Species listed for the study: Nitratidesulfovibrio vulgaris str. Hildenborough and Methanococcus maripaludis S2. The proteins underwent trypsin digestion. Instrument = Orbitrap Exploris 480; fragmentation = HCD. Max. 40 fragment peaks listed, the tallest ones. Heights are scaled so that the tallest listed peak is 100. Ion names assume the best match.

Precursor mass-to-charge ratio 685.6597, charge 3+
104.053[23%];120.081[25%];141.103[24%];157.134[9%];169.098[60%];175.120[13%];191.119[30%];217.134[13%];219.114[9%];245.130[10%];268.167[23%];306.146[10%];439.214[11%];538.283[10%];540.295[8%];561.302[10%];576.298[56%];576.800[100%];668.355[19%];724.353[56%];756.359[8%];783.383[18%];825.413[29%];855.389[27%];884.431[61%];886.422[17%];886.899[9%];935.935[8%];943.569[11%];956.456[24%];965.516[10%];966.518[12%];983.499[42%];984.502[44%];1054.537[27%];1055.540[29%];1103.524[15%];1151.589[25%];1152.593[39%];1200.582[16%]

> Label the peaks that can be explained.
y1 +R at 175.120, y5 at 561.302, y7 +TY at 825.413, y8 +M at 956.456, y9 +F at 1103.524, y10 +P at 1200.582, b4 at 439.214, b5 +V at 538.283, b7 +AD at 724.353, b8 +M at 855.389, imm(M) at 104.053, imm(F) at 120.081

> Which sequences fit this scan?
HAMVVADMPFMTYETGVR
Confidence in the match: 99%
Probable co-eluting peptide: AFPAVTDQFAFR [z=2] - b2 at 219.114, y4 at 540.295, y5 at 668.355, y6 at 783.383, y7 at 884.431, y8 at 983.499, y9 at 1054.537, y10 at 1151.589